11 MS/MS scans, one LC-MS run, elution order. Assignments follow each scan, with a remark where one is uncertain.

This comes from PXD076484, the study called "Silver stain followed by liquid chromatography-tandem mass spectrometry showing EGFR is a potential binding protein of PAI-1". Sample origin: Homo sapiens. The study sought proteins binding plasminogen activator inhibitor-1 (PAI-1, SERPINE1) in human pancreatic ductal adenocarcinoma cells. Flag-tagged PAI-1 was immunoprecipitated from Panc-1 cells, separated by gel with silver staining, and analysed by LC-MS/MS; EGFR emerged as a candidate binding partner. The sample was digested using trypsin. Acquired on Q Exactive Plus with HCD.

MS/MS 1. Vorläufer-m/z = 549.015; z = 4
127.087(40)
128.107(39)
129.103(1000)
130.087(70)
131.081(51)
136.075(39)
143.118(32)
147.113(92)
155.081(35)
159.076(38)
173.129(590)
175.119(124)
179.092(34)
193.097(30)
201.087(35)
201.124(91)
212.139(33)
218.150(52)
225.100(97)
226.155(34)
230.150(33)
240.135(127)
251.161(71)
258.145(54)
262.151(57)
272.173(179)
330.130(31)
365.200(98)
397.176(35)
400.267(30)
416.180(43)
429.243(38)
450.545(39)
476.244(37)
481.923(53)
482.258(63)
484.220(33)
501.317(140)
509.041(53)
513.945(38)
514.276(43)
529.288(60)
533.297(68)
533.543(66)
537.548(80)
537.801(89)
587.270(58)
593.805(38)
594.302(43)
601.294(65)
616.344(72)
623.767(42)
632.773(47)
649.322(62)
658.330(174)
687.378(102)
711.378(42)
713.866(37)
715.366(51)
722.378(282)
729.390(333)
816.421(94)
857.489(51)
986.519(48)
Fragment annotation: 175.119 -> y1 +R; 272.173 -> y2 +P; 400.267 -> y3 +K; 501.317 -> y4 +T; 251.161 -> y4(2+); 616.344 -> y5 +D; 687.378 -> y6 +A; 816.421 -> y7 +E; 986.519 -> y9 +GI; 225.100 -> b2 +HS; 484.220 -> b5 +TAS; 632.773 -> b13(2+); 623.767 -> b13-H2O(2+)
Peptide: HSTASHSSSHTSGIEADTKPR
Assignment confidence: 99%
Mods: none; Molecular formula: C88H141N31O35; Bond coverage: 11 of 20; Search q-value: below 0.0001

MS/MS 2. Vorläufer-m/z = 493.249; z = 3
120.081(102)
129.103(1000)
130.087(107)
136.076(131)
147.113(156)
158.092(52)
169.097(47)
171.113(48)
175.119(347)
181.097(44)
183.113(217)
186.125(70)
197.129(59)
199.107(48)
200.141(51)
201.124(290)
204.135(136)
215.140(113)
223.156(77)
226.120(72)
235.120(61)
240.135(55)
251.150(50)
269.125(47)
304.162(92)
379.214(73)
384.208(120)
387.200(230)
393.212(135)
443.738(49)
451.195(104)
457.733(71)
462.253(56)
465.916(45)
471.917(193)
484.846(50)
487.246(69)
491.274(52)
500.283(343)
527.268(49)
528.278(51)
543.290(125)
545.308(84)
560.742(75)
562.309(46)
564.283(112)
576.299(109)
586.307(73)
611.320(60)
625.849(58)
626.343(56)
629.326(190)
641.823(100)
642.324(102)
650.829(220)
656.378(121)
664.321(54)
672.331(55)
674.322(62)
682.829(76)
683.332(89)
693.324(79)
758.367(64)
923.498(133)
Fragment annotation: 175.119 -> y1 +R; 304.162 -> y2 +E; 451.195 -> y3 +M(ox); 564.283 -> y4 +L; 693.324 -> y5 +E; 682.829 -> y10(2+); 528.278 -> b4; 656.378 -> b5 +K; 393.212 -> b6(2+) +E; 457.733 -> b7(2+) +E; 158.092 -> y1-NH3; 387.200 -> y3-CH4SO; 629.326 -> y5-CH4SO; 758.367 -> y6-CH4SO; 650.829 -> y10-CH4SO(2+); 674.322 -> y10-NH3(2+); 384.208 -> b6-H2O(2+); 215.140 -> a2; 500.283 -> a4; 471.917 -> precursor-CH4SO(3+); 487.246 -> precursor-H2O(3+); 543.290 -> internal EREK; 683.332 -> y10(2+)+i
Peptide: IEREKEELM(ox)ER
Assignment confidence: 99%
Mods: oxidation on M9; Molecular formula: C60H104N18O23S; Bond coverage: 8 of 10; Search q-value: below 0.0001

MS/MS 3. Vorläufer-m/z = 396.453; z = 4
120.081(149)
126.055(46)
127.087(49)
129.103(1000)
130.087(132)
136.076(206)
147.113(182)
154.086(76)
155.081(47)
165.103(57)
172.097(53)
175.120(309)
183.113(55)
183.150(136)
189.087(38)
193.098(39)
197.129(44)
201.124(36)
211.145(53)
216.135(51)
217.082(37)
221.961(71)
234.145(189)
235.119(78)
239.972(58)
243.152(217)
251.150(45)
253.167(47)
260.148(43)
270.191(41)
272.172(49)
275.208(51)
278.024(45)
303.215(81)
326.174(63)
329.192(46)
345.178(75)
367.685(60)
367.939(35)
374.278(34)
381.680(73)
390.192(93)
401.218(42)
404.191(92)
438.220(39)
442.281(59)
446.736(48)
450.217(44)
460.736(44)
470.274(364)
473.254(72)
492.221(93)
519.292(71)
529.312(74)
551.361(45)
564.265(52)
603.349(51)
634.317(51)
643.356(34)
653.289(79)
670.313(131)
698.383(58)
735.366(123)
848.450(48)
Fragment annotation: 147.113 -> y1 +K; 234.145 -> y2 +S; 450.217 -> y4 +SE; 564.265 -> y5 +N; 670.313 -> b5; 404.191 -> b6(2+) +H; 460.736 -> b7(2+) +L; 129.103 -> y1-H2O; 130.087 -> y1-NH3; 216.135 -> y2-H2O; 345.178 -> y3-H2O; 653.289 -> b5-NH3; 120.081 -> immonium F
Peptide: KFC(cam)PHHLVNSESK
Assignment confidence: 99%
Mods: carbamidomethylation on C3; Molecular formula: C69H107N21O20S; Bond coverage: 7 of 12; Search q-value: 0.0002
Likely also present: LRAEIDNVKK (3+, m/z 395.90): 270.191 -> b2; 275.208 -> y2; 374.278 -> y3; 470.274 -> b4; 603.349 -> y5; 698.383 -> b6

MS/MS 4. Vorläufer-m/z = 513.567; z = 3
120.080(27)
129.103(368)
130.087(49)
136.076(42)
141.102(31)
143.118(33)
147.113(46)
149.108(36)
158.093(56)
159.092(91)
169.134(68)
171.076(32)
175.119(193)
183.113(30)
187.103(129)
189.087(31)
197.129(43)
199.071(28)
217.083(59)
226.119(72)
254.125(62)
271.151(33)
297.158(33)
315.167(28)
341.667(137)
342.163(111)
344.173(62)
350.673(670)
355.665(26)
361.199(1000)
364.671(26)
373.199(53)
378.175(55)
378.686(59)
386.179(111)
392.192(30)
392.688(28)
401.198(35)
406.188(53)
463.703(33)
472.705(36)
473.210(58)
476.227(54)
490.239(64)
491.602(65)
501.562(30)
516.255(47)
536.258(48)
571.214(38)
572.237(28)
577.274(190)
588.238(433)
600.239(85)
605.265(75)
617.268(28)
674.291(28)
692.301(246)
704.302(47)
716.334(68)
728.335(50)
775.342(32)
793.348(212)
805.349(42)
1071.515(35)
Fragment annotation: 147.113 -> y1 +K; 361.199 -> b3 +RFG; 490.239 -> b4 +E; 577.274 -> b5 +S; 692.301 -> b6 +D; 793.348 -> b7 +T; 129.103 -> y1-H2O; 130.087 -> y1-NH3; 728.335 -> y6-H2O; 364.671 -> y6-H2O(2+); 472.705 -> y8-H2O(2+); 344.173 -> b3-NH3; 473.210 -> b4-NH3; 674.291 -> b6-H2O; 775.342 -> b7-H2O; 120.080 -> immonium F
Peptide: RFGESDTENQNNK
Assignment confidence: 99%
Mods: none; Molecular formula: C61H95N21O26; Bond coverage: 6 of 12; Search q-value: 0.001

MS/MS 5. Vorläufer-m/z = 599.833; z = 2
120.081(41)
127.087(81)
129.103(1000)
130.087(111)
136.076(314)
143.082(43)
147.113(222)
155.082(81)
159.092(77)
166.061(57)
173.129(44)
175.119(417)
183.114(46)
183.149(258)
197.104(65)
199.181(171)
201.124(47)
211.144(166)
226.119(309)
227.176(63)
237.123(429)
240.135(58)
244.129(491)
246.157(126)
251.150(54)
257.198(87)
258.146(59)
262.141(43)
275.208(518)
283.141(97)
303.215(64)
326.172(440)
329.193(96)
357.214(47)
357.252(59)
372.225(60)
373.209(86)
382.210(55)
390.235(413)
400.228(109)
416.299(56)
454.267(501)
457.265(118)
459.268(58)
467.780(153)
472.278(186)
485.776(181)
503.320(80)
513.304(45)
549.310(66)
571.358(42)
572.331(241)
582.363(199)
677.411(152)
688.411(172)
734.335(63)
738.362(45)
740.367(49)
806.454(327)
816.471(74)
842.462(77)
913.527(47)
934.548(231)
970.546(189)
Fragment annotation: 175.119 -> y1 +R; 303.215 -> y2 +K; 416.299 -> y3 +L; 677.411 -> y5 +NF; 806.454 -> y6 +E; 934.548 -> y7 +K; 467.780 -> y7(2+); 549.310 -> y8(2+) +Y; 459.268 -> y7-NH3(2+); 237.123 -> a2; 120.081 -> immonium F; 136.076 -> immonium Y
Peptide: TYKENFLKR
Assignment confidence: 99%
Mods: none; Molecular formula: C55H87N15O15; Bond coverage: 7 of 8; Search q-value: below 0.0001
Likely also present: ILGPQGNTIKR (2+, m/z 598.86): 227.176 -> b2; 688.411 -> y6; 816.471 -> y7; 913.527 -> y8; 970.546 -> y9

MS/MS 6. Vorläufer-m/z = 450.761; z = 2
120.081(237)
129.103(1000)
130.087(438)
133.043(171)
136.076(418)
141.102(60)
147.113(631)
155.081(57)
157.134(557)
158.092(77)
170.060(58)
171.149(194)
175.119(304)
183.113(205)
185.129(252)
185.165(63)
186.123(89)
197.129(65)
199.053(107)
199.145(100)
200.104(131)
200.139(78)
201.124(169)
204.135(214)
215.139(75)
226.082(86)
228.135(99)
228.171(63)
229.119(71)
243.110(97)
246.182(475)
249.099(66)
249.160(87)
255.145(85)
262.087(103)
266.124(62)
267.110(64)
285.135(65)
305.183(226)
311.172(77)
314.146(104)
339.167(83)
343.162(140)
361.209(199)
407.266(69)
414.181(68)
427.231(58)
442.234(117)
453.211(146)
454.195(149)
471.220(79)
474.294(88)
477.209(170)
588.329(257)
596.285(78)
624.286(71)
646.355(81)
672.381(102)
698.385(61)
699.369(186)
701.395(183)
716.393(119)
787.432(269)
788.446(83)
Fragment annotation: 147.113 -> y1 +K; 246.182 -> y2 +V; 361.209 -> y3 +D; 474.294 -> y4 +I; 716.393 -> y6 +QN; 787.432 -> y7 +A; 185.129 -> b2 +LA; 427.231 -> b4 +QN; 129.103 -> y1-H2O; 130.087 -> y1-NH3; 228.171 -> y2-H2O; 698.385 -> y6-H2O; 699.369 -> y6-NH3; 157.134 -> a2; 314.146 -> internal AQN; 343.162 -> internal NID; 471.220 -> internal QNID
Peptide: LAQNIDVK
Assignment confidence: 99%
Mods: none; Molecular formula: C39H69N11O13; Bond coverage: 6 of 7; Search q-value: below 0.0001

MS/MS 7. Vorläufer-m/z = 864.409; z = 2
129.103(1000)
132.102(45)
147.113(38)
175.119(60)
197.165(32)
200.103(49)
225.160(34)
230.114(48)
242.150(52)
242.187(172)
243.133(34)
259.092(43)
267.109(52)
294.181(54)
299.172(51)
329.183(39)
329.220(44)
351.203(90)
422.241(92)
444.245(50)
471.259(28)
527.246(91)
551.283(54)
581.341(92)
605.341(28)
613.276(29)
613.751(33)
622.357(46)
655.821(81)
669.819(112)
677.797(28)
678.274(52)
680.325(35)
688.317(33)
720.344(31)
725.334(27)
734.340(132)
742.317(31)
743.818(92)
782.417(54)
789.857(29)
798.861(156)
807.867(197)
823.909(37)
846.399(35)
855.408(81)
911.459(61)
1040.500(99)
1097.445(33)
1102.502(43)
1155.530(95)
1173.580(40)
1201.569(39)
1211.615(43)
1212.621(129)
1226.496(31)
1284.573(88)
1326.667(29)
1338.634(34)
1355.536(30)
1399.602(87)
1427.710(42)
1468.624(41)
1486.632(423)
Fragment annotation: 132.102 -> y1 +L; 527.246 -> y4 +HEE; 782.417 -> y6 +RV; 911.459 -> y7 +E; 1040.500 -> y8 +E; 1155.530 -> y9 +D; 1284.573 -> y10 +E; 1399.602 -> y11 +D; 1486.632 -> y12 +S; 743.818 -> y12(2+); 807.867 -> y13(2+) +K; 242.187 -> b2 +LK; 329.220 -> b3 +S; 444.245 -> b4 +D; 688.317 -> b6 +ED; 1102.502 -> b9 +EER; 1201.569 -> b10 +V; 1338.634 -> b11 +H; 669.819 -> b11(2+); 734.340 -> b12(2+) +E; 798.861 -> b13(2+) +E; 243.133 -> y2-H2O; 1468.624 -> y12-H2O; 225.160 -> b2-NH3; 725.334 -> b12-H2O(2+); 789.857 -> b13-H2O(2+); 1173.580 -> a10; 855.408 -> precursor-H2O(2+); 259.092 -> internal EE; 267.109 -> internal HE
Peptide: LKSDEDEERVHEEL
Assignment confidence: 99%
Mods: none; Molecular formula: C71H114N20O30; Bond coverage: 13 of 13; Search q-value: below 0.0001

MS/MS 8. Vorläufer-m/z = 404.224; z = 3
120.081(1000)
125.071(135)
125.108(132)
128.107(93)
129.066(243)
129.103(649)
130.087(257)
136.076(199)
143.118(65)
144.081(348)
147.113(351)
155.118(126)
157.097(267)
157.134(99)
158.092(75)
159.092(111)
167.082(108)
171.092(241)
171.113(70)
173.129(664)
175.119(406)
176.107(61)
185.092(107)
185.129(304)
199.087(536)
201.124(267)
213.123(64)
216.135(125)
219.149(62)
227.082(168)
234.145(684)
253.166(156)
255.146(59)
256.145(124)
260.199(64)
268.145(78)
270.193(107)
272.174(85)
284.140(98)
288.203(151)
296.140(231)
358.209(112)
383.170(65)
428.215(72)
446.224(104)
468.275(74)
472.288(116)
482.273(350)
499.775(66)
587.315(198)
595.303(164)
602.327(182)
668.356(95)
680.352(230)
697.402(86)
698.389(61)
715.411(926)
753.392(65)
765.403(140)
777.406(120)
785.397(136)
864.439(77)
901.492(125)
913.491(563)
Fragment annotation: 147.113 -> y1 +K; 785.397 -> y6; 913.491 -> y7 +K; 201.124 -> b2 +SL; 129.103 -> y1-H2O; 130.087 -> y1-NH3; 753.392 -> b7-NH3; 173.129 -> a2; 120.081 -> immonium F
Peptide: SLPKTDQFFK
Assignment confidence: 50%
Competing matches: something unlisted 50%

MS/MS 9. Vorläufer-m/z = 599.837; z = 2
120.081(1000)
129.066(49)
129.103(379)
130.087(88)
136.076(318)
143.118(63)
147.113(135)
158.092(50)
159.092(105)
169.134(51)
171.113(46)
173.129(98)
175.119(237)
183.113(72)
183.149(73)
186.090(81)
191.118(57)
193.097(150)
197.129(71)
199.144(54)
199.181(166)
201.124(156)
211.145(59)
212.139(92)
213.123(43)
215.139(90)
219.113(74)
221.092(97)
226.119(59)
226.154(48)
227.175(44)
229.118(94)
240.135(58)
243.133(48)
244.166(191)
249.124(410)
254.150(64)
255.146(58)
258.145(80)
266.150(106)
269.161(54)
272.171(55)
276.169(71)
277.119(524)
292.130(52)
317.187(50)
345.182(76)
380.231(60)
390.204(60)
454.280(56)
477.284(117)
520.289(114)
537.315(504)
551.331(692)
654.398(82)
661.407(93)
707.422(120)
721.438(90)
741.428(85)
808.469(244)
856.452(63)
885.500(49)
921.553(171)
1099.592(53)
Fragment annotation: 147.113 -> y1 +K; 244.166 -> y2 +P; 721.438 -> y6; 808.469 -> y7 +S; 1099.592 -> y10 +PHG; 197.129 -> b2 +VP; 129.103 -> y1-H2O; 130.087 -> y1-NH3; 226.154 -> y2-H2O; 477.284 -> y4-NH3; 169.134 -> a2
Peptide: VPHGSQVHLPK
Assignment confidence: 90%
Mods: none; Molecular formula: C54H87N17O14; Bond coverage: 6 of 10; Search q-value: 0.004

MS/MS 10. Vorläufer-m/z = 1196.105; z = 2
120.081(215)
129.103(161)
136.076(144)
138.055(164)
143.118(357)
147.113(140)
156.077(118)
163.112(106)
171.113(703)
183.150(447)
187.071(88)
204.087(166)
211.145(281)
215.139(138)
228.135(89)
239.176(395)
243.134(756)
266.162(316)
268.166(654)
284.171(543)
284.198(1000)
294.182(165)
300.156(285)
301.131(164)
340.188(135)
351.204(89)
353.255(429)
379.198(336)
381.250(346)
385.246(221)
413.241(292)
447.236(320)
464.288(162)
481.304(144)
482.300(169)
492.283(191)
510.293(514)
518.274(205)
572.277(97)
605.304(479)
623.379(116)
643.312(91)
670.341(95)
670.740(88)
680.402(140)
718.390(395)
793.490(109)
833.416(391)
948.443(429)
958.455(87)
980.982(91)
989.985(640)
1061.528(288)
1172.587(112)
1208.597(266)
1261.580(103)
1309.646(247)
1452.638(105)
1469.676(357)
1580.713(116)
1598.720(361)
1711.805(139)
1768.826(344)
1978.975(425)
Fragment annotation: 147.113 -> y1 +K; 284.171 -> y2 +H; 447.236 -> y3 +Y; 518.274 -> y4 +A; 605.304 -> y5 +S; 718.390 -> y6 +I; 833.416 -> y7 +D; 948.443 -> y8 +D; 1061.528 -> y9 +I; 1208.597 -> y10 +F; 1309.646 -> y11 +T; 1469.676 -> y12 +C(cam); 1598.720 -> y13 +E; 1711.805 -> y14 +L; 1768.826 -> y15 +G; 1978.975 -> y17 +PL; 989.985 -> y17(2+); 171.113 -> b2 +GL; 284.198 -> b3 +L; 413.241 -> b4 +E; 510.293 -> b5 +P; 623.379 -> b6 +L; 680.402 -> b7 +G; 793.490 -> b8 +L; 129.103 -> y1-H2O; 266.162 -> y2-H2O; 1452.638 -> y12-NH3; 1580.713 -> y13-H2O; 980.982 -> y17-H2O(2+); 492.283 -> b5-H2O; 143.118 -> a2; 385.246 -> a4; 482.300 -> a5; 183.150 -> internal PL-CO; 211.145 -> internal PL; 215.139 -> internal LE-CO; 243.134 -> internal LE; 268.166 -> internal PLG; 300.156 -> internal GLE; 301.131 -> internal YH; 340.188 -> internal LEP; 381.250 -> internal PLGL; 120.081 -> immonium F; 136.076 -> immonium Y
Peptide: GLLEPLGLEC(cam)TFIDDISAYHK
Assignment confidence: 99%
Mods: carbamidomethylation on C10; Molecular formula: C108H167N25O34S; Bond coverage: 19 of 20; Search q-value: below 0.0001

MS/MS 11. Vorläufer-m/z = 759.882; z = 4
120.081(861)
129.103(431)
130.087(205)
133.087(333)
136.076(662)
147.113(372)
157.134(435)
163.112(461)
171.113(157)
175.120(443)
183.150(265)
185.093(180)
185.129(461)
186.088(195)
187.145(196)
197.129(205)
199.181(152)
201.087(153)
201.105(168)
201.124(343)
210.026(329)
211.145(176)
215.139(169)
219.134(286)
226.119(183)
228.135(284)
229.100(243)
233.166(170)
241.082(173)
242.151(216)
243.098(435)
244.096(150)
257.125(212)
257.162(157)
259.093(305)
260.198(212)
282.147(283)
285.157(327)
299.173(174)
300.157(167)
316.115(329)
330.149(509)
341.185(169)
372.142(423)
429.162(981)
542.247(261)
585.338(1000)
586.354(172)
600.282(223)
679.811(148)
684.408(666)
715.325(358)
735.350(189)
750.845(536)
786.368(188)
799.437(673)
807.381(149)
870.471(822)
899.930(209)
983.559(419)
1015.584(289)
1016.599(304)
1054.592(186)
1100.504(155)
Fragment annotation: 175.120 -> y1 +R; 585.338 -> y5; 684.408 -> y6 +V; 799.437 -> y7 +D; 870.471 -> y8 +A; 983.559 -> y9 +L; 1054.592 -> y10 +A; 185.093 -> b2 +(ac)-AA; 282.147 -> b3 +P; 735.350 -> b8-H2O; 257.125 -> internal NAA; 299.173 -> internal ALN; 300.157 -> internal LAD; 330.149 -> internal PMT; 341.185 -> internal TPAA; 136.076 -> immonium Y
Peptide: (ac)-AAPMTPAARPEDYEAALNAALADVPELAR
Assignment confidence: 90%
Mods: acetylation on the N-terminus; Molecular formula: C132H210N36O44S; Bond coverage: 9 of 28; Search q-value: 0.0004